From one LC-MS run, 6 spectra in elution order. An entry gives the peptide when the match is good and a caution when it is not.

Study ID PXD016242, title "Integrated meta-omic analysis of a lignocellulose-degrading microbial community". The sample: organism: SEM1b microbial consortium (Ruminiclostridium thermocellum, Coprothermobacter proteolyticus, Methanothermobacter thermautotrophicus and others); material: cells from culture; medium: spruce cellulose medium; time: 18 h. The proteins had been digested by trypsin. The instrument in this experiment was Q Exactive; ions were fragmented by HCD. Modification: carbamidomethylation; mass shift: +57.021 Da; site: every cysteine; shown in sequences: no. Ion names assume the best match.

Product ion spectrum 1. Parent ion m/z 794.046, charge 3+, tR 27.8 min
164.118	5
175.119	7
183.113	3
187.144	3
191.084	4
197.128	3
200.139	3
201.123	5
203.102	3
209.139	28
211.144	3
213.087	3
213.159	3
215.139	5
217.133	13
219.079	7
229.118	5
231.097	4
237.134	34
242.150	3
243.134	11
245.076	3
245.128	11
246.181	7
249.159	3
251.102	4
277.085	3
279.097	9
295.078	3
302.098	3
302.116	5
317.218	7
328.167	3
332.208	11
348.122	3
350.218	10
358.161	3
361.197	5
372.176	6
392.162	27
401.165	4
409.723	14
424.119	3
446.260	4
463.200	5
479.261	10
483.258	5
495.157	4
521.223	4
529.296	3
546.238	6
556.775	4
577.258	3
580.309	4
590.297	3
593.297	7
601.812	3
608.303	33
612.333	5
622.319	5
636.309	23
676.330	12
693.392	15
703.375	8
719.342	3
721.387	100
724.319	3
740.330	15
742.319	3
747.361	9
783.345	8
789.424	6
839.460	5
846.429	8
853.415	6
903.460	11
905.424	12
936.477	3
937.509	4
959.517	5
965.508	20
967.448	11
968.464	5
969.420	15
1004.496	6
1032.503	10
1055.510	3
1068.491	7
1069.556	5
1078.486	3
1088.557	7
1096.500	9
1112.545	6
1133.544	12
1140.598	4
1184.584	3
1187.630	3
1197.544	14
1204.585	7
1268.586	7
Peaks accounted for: y(2) +VK 246.181 | y(3) +A 317.218 | y(4) +E 446.260 | y(6) +MM(+31.99) 740.330 | y(7) +I 853.415 | y(8) +N 967.448 | y(9) +E 1096.500 | y(10) +T 1197.544 | y(11) +A 1268.586 | b(2) +HV 237.134 | b(3) +L 350.218 | b(4) +E 479.261 | b(5) +E 608.303 | b(6) +L 721.387 | b(6)++ 361.197 | b(7)++ +P 409.723 | b(8) +F 965.508 | b(8)++ 483.258 | b(9) +M(+15.99) 1112.545 | b(9)++ 556.775 | y(9)-H2O 1078.486 | b(3)-H2O 332.208 | b(5)-H2O 590.297 | b(6)-H2O 703.375 | a(2) 209.139 | a(5) 580.309 | a(6) 693.392 | a(8) 937.509 | int. M(+15.99)A-CO 191.084 | int. TE-CO 203.102 | int. LP 211.144 | int. TE-H2O 213.087 | int. VL 213.159 | int. LE-CO 215.139 | int. PF-CO 217.133 | int. M(+15.99)A 219.079 | int. TE 231.097 | int. LE 243.134 | int. PF 245.128 | int. MM(+31.99) 295.078 | int. LEE 372.176 | int. PFM(+15.99) 392.162 | int. MM(+31.99)E 424.119 | int. PFM(+15.99)A 463.200 | int. MM(+31.99)EA 495.157
Potential peptides:
  HVLEELPFM(+15.99)ATENIMM(+31.99)EAVK (0.50)
  HVLEELPFM(+15.99)ATENIM(+31.99)MEAVK (0.40)
The fragments leave the site open.

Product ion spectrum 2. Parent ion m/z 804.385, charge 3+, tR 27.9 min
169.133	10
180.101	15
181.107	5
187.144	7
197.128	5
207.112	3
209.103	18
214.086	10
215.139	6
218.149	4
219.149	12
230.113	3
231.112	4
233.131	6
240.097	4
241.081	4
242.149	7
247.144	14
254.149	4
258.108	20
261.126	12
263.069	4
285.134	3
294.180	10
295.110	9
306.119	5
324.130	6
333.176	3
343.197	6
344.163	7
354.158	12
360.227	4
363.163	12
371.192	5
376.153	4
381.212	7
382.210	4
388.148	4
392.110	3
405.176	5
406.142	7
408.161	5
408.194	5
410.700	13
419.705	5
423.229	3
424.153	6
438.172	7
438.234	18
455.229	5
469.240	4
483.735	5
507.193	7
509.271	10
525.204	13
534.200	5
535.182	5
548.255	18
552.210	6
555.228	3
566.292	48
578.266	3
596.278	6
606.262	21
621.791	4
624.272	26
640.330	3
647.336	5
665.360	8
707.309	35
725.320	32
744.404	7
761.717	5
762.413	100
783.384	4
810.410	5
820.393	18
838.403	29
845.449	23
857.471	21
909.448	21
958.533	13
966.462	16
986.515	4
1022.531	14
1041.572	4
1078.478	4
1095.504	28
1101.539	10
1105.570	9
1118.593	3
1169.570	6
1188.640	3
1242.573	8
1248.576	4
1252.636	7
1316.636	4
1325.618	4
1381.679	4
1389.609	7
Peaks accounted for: y(2) +FK 294.180 | y(3) +S 381.212 | b(2) +HA 209.103 | b(3) +D 324.130 | b(4) +N 438.172 | b(5) +S 525.204 | b(6) +V 624.272 | b(7) +T 725.320 | b(7)++ 363.163 | b(8) +I 838.403 | b(8)++ 419.705 | b(9) +Q 966.462 | b(9)++ 483.735 | b(10) +E 1095.504 | b(10)++ 548.255 | b(11) +F 1242.573 | b(11)++ 621.791 | b(3)-H2O 306.119 | b(5)-H2O 507.193 | b(6)-H2O 606.262 | b(7)-H2O 707.309 | b(7)-H2O++ 354.158 | b(8)-H2O 820.393 | b(8)-H2O++ 410.700 | b(10)-NH3 1078.478 | a(2) 181.107 | a(6) 596.278 | a(8) 810.410 | int. PVG 254.149 | int. TIQ 343.197 | int. IQE 371.192 | int. ADNS 388.148 | int. QEF 405.176
Potential peptides:
  HADNSVTIQEFMIMPVGASSFK via the M+2 peak (0.90)

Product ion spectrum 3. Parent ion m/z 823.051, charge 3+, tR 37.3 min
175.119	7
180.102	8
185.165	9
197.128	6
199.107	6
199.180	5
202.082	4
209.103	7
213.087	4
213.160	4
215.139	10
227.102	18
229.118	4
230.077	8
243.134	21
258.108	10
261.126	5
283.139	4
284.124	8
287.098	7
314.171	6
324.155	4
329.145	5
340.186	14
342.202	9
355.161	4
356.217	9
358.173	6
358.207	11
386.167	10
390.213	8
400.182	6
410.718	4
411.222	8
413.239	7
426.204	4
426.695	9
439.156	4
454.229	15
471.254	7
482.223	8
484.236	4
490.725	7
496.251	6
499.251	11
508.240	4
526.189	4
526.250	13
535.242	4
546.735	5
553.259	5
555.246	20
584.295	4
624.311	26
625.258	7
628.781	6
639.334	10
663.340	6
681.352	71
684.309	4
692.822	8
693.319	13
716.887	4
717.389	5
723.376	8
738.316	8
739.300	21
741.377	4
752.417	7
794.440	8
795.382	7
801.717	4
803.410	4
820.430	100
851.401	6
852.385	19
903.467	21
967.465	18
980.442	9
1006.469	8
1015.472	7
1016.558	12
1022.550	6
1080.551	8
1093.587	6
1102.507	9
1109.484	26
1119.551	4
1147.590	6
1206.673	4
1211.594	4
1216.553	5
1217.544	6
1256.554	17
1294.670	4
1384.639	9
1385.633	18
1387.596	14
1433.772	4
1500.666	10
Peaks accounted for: y(1) +R 175.119 | y(4) +SSF 496.251 | y(6) +GA 624.311 | y(7) +V 723.376 | y(8) +P 820.430 | y(8)++ 410.718 | y(9) +M(+15.99) 967.465 | y(9)++ 484.236 | y(10) +I 1080.551 | y(11) +M 1211.594 | b(2) +HA 209.103 | b(4) +DN(+0.98) 439.156 | b(5) +S 526.189 | b(6) +V 625.258 | b(7) +N 739.300 | b(8) +I 852.385 | b(8)++ 426.695 | b(9) +Q 980.442 | b(9)++ 490.725 | b(10) +E 1109.484 | b(10)++ 555.246 | b(11) +F 1256.554 | b(11)++ 628.781 | b(12) +M 1387.596 | b(13) +I 1500.666 | y(8)-NH3 803.410 | y(9)-CH4SO 903.467 | y(10)-CH4SO 1016.558 | y(11)-CH4SO 1147.590 | b(10)-NH3++ 546.735 | precursor-CH4SO+++ 801.717 | int. PVGASS 499.251
Potential peptides:
  HADN(+0.98)SVNIQEFMIM(+15.99)PVGASSFR (0.95)

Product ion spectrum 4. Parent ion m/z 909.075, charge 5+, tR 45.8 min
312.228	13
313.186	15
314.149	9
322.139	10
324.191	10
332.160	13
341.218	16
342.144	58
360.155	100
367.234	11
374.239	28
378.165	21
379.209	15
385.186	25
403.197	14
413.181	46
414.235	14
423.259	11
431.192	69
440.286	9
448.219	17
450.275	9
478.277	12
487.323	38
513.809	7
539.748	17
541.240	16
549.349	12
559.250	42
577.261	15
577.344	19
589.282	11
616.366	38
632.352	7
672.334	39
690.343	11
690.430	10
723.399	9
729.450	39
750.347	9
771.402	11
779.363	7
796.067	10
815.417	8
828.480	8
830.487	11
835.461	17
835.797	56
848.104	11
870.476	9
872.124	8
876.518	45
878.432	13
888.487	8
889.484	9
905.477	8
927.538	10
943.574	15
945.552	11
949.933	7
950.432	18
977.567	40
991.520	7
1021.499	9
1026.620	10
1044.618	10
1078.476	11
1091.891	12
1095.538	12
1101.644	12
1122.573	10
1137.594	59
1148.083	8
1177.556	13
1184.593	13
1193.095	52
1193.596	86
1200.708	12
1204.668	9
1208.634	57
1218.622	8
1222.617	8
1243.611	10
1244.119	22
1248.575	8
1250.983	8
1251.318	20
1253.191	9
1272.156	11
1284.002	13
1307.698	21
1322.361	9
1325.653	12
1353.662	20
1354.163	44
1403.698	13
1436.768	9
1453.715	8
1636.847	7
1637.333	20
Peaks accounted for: y(3) +VQK 374.239 | y(4) +L 487.323 | y(5) +E 616.366 | y(6) +L 729.450 | y(7) +F 876.518 | y(8) +T 977.567 | y(9) +C 1137.594 | y(10) +A 1208.634 | y(11) +V 1307.698 | y(17)++ 1021.499 | y(20)++ +PVF 1193.095 | y(21)++ +T 1243.611 | y(23)++ +GY 1353.662 | y(25)++ +TV 1453.715 | b(3) +EFT 378.165 | b(5) +AQ 577.261 | b(6) +I 690.343 | b(8) +VV 888.487 | b(3)-H2O 360.155 | b(4)-H2O 431.192 | b(5)-H2O 559.250 | b(6)-H2O 672.334 | b(7)-H2O 771.402 | b(8)-H2O 870.476 | int. IVV 312.228 | int. AQI 313.186 | int. GYT 322.139 | int. QIV 341.218 | int. PGVI 367.234 | int. LQH 379.209 | int. TAQI 414.235 | int. QIVV 440.286 | int. FTAQ 448.219 | int. VLQH 478.277 | b(8) 13C 889.484 | y(20)++ 13C 1193.596 | y(21)++ 13C 1244.119 | y(23)++ 13C 1354.163
Potential peptides:
  EFTAQIVVLQHPGVITVGYTPVFHCHTAQVACTFLELVQK via the M+3 peak (0.80)
  EFTAQIVVLQHPGVITVGYTPVFHCHTAQ(+0.98)VACTFLELVQK via the M+2 peak (0.05)
The 1 Da shift has two readings: isotope or deamidation.

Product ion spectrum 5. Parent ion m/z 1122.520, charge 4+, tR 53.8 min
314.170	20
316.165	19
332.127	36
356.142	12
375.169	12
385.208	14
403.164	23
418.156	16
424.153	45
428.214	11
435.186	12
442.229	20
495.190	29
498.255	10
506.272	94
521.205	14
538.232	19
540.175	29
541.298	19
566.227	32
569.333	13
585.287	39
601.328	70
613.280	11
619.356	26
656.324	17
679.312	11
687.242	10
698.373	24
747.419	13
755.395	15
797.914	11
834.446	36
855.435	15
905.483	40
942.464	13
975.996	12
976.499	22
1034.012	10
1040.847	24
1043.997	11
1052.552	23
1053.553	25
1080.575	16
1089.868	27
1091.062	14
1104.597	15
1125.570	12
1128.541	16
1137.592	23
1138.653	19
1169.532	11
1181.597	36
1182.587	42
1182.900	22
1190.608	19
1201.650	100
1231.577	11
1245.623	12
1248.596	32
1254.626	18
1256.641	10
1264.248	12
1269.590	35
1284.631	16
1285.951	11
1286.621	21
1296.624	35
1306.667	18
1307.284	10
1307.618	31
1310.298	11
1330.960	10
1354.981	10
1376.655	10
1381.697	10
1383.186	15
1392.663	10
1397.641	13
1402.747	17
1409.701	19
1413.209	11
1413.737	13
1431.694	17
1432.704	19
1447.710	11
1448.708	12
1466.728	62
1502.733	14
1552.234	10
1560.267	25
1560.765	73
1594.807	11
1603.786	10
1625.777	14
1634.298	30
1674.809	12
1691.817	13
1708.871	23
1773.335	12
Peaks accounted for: y(4) 506.272 | y(5) +L 619.356 | y(6) +Q 747.419 | y(7) +S 834.446 | y(8) +A 905.483 | y(9) +F 1052.552 | y(10) +E 1181.597 | y(11) +D 1296.624 | y(12) +L 1409.701 | y(13) +G 1466.728 | y(14) +K 1594.807 | y(14)++ 797.914 | y(15) +N 1708.871 | y(17)++ +EI 975.996 | y(20)++ +ALD 1125.570 | y(22)++ +Q(+0.98)E 1254.626 | y(24)++ +EK 1383.186 | y(25)++ +E 1447.710 | y(27)++ +PE 1560.765 | y(27)+++ 1040.847 | y(28)++ +F 1634.298 | y(28)+++ 1089.868 | y(29)++ +D 1691.817 | y(30)++ +Y 1773.335 | y(31)+++ +M(+15.99) 1231.577 | y(32)+++ +N 1269.590 | y(33)+++ +I 1307.284 | y(34)+++ +A 1330.960 | y(36)+++ +EA 1397.641 | b(3) +YME 424.153 | b(4) +A 495.190 | b(5) +A 566.227 | b(6) +I 679.312 | y(12)-NH3 1392.663 | y(13)-H2O 1448.708 | y(22)-H2O++ 1245.623 | y(27)-NH3++ 1552.234 | y(28)-NH3++ 1625.777 | a(5) 538.232 | int. EAL 314.170 | int. MEA 332.127 | int. INM(+15.99) 375.169 | int. EAAI 385.208 | int. MEAA 403.164 | int. EFAS 435.186 | int. NM(+15.99)YD 540.175 | int. PEEEK 613.280 | y(17)++ 13C 976.499 | y(9) 13C 1053.553 | y(33)+++ 13C 1307.618
Potential peptides:
  YMEAAINM(+15.99)YDFPEEEKQ(+0.98)EALDEINKGLDEFASQLPAYR via the M+2 peak (0.45)
  YMEAAINM(+15.99)YDFPEEEKQEALDEIN(+0.98)KGLDEFASQLPAYR via the M+2 peak (0.40)

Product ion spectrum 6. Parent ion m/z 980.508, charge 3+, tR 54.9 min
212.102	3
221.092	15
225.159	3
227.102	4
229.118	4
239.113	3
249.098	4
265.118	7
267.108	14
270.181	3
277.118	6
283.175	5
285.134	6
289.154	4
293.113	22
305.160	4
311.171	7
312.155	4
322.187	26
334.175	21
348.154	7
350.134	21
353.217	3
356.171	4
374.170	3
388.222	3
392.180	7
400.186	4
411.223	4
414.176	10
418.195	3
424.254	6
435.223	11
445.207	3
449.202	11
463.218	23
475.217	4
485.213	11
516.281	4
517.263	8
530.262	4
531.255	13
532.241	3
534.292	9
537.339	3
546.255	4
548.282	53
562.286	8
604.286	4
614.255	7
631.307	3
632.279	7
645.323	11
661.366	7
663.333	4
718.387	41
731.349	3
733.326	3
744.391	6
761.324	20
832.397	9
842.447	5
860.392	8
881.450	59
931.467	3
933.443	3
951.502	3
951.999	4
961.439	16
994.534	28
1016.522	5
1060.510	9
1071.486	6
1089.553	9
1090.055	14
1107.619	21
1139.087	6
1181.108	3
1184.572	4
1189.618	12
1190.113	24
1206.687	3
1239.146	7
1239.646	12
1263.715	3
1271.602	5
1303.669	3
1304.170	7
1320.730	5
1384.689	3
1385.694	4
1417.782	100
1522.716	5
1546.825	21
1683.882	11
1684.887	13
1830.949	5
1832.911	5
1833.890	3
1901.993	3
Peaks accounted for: no ion series assigned
Potential peptides: unidentified